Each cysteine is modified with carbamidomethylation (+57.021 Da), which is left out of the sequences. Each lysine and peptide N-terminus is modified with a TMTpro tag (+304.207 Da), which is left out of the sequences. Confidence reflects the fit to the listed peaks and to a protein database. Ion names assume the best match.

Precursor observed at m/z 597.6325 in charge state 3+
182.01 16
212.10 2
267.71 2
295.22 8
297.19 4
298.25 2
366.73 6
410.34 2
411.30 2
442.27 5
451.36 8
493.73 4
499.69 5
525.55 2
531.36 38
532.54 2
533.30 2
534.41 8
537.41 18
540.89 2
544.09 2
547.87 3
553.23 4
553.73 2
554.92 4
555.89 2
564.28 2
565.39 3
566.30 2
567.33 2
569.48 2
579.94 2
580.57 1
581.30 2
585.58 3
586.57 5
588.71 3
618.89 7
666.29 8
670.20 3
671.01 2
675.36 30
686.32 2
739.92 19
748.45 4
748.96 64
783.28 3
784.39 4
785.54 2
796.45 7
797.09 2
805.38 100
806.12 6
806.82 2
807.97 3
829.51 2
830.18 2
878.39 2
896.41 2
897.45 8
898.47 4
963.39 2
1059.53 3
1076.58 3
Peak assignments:
- 182.01: y1 +Y
- 295.22: y2 +I
- 442.27: y3 +F
- 686.32: y5 +ML
- 1059.53: y8 +DEE
- 534.41: b2 +TQ
- 618.89: b8++
- 675.36: b9++ +L
- 748.96: b10++ +F
- 805.38: b11++ +I
- 537.41: y4-H2O
- 739.92: b10-H2O++
First choice: TQPTDEEMLFIY
ID confidence: high, 90%
Monoisotopic mass: 1789.8769 Da; Share of listed intensity explained: 60%; Bond coverage: 7 of 11; Taxon: Mus musculus; Specificity: one end was not made by the enzyme; Order taken from the database: T1-Q2, P3-T4, D5-E7

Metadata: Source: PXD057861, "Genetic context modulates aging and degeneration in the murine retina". The sample material stems from Mus musculus. Recorded for this sample: material: retina; mixed conditions: nine mouse strains at 4, 12 and 18 months, both sexes, plus pooled carrier channel. Digest: trypsin. MS instrument: Orbitrap Eclipse | fragmentation: CID. MS2 resolution: low (0.5 m/z tolerance).